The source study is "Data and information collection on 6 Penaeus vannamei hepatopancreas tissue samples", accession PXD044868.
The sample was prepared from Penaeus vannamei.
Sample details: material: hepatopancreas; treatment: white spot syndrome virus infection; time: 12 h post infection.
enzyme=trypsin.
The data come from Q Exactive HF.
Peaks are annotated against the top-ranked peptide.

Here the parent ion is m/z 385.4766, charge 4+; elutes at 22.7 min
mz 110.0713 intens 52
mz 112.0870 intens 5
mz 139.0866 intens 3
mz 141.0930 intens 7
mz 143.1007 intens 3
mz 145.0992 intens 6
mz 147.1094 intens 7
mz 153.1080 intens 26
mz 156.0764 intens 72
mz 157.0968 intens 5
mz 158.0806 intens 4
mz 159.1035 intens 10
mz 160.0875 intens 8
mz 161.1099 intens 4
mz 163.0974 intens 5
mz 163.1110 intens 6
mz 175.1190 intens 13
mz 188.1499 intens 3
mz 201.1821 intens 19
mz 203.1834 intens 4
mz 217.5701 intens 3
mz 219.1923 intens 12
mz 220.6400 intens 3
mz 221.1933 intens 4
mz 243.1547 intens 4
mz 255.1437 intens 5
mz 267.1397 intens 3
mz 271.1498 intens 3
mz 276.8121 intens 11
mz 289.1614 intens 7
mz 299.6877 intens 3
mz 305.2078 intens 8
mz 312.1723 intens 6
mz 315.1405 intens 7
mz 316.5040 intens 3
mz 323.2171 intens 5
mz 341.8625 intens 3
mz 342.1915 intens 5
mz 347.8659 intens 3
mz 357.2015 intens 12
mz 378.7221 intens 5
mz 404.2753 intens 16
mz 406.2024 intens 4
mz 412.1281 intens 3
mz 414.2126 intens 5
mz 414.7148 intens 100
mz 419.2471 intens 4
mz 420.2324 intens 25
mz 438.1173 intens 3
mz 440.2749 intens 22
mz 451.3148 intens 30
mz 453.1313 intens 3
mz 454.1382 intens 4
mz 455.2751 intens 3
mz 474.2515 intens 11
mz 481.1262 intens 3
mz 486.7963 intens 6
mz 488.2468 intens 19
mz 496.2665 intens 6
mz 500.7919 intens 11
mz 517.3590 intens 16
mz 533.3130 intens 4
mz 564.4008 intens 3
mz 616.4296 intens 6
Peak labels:
mz,ion
451.3148,y1
564.4008,y2
299.6877,b2^2
357.2015,b3^2
414.7148,b4^2
276.8121,b4^3
488.2468,b5^2
406.2024,b4-17^2
110.0713,H immonium
112.0870,R-17 immonium
Proposed sequence: [+304.2054]-RHDDFLK[+304.2054] - very likely
Chemical formula: C55[13C]14H111N19[15N]2O18 | Theoretical neutral mass: 1537.8826 Da | Error: -3.5 ppm | Matched intensity: 35% | Bonds covered: 5 of 6 | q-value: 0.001